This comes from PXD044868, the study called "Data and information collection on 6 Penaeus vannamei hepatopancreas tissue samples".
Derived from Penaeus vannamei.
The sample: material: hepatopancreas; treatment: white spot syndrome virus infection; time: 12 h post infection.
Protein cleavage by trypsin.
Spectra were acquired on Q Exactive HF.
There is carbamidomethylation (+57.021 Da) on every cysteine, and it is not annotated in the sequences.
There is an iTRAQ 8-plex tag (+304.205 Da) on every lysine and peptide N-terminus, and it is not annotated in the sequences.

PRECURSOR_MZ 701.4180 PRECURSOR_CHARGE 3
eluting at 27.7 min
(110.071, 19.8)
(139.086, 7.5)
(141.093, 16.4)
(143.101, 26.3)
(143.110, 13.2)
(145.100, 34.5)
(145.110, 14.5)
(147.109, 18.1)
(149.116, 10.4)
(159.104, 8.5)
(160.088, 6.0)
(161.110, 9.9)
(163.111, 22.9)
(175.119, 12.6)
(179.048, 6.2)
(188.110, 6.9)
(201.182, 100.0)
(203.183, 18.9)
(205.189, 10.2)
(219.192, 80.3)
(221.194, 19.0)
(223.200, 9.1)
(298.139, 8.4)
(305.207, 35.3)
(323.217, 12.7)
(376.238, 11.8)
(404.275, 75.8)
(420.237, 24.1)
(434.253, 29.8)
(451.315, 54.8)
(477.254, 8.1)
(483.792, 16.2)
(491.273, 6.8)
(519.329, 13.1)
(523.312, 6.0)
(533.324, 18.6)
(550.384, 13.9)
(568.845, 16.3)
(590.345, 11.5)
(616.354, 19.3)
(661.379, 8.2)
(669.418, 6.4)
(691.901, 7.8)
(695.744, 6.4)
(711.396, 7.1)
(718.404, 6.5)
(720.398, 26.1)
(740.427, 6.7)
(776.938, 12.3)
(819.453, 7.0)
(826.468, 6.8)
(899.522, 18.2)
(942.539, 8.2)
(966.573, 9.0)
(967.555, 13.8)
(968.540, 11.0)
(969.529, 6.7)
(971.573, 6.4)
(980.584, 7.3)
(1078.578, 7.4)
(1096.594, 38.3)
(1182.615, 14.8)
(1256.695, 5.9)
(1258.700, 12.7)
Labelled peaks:
420.24: b1
451.32: y1
483.79: b3++
533.32: b4++
550.38: y2
568.85: b5++
695.74: p-NH3+++
711.40: b8-H2O++
720.40: b8++
776.94: b9++
826.47: b10++
966.57: b3
ID: DKNVASSELVK
ID confidence: probable
PTMs: only the fixed ones | Precursor error: -9.0 ppm | Backbone bonds with an ion: 7 of 10 | Taxon: Penaeus vannamei